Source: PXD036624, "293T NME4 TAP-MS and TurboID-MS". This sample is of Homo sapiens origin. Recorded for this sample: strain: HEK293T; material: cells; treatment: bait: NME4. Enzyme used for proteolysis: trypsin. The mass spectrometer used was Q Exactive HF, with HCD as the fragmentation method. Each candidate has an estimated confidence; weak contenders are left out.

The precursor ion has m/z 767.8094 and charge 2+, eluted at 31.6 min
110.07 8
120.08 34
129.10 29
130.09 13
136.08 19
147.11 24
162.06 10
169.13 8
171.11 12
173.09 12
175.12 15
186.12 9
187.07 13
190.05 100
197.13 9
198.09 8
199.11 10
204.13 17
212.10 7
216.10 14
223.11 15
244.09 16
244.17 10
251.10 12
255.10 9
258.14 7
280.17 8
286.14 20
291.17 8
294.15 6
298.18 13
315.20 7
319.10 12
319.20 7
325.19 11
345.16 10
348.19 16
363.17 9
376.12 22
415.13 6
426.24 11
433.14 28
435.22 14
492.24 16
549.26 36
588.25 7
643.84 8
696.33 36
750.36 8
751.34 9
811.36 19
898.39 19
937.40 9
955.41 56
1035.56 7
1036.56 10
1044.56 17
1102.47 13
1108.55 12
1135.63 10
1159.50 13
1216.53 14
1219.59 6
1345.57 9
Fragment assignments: y1 +K at 147.11, y2 +G at 204.13, y3 +S at 291.17, y4 +G at 348.19, y5 +S at 435.22, y6 +G at 492.24, y7 +G at 549.26, y8 +F at 696.33, y9 +D at 811.36, y10 +S at 898.39, y11 +G at 955.41, y12 +F at 1102.47, y13 +G at 1159.50, y14 +G at 1216.53, y15 +E at 1345.57, b1 +[Acetyl]-M[Oxidation] at 190.05, b2 +E at 319.10, b3 +G at 376.12, b4 +G at 433.14, y1-H2O at 129.10, y1-NH3 at 130.09, y2-H2O at 186.12, y11-H2O at 937.40, b2-CH4SO at 255.10, b4-H2O at 415.13, a1 at 162.06, internal-EG at 187.07, internal-EGG at 244.09, F immonium at 120.08
Suggested sequence: [Acetyl]-M[Oxidation]EGGFGSDFGGSGSGK
Estimated confidence: near certain
Precursor error: +0.0 ppm
Bond coverage: 15 of 15
Measured neutral mass: 1533.604 Da